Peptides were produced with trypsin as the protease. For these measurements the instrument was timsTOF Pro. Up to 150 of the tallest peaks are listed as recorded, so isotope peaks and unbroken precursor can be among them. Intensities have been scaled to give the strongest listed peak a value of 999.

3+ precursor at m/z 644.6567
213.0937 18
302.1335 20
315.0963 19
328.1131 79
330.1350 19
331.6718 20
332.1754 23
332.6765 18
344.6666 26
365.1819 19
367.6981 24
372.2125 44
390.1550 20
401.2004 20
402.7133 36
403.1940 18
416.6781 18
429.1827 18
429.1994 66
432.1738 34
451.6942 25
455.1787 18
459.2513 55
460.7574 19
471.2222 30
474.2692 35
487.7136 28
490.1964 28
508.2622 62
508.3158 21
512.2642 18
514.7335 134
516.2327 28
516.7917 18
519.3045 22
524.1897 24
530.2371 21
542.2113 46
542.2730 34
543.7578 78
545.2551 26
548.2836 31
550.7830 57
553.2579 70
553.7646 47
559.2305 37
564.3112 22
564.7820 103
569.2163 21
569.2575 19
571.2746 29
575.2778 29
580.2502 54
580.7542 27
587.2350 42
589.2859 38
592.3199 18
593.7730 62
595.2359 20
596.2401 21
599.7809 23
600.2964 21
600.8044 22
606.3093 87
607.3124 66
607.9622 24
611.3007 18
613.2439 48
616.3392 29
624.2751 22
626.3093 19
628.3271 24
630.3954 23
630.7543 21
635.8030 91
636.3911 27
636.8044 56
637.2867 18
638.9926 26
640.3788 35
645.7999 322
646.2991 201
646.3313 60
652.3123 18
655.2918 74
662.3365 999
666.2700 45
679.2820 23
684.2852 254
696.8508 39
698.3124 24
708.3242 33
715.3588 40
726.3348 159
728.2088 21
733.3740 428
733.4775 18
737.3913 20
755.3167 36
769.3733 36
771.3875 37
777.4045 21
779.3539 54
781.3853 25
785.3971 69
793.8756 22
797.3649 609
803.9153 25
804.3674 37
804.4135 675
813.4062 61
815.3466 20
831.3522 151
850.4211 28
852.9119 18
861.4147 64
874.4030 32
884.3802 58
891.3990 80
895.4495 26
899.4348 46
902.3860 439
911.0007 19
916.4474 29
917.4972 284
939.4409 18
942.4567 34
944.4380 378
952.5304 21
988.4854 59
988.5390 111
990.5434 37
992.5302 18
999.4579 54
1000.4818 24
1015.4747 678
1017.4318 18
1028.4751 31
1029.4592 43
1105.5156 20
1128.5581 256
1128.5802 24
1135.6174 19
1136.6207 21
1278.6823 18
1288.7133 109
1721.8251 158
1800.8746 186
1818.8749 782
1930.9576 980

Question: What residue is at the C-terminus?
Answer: Residue: lysine (K).

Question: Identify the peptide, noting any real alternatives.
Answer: IPDDVDAAFAIAAPGHHSK, very strong

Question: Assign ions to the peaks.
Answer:
508.2622 y4
662.3365 y6
331.6718 y6^2
733.3740 y7
804.4135 y8
402.7133 y8^2
917.4972 y9
459.2513 y9^2
988.5390 y10
696.8508 y14^2
1721.8251 y17
861.4147 y17^2
1818.8749 y18
655.2918 b6
726.3348 b7
797.3649 b8
944.4380 b9
1015.4747 b10
1128.5581 b11
781.3853 b16^2
715.3588 y7-H2O
737.3913 y15-H2O^2
852.9119 y17-NH3^2
1800.8746 y18-H2O
637.2867 b6-H2O
708.3242 b7-H2O
779.3539 b8-H2O
769.3733 a8
916.4474 a9
328.1131 int. PDD
429.1994 int. PGHH
516.2327 int. PGHHS
542.2113 int. PDDVD
613.2439 int. PDDVDA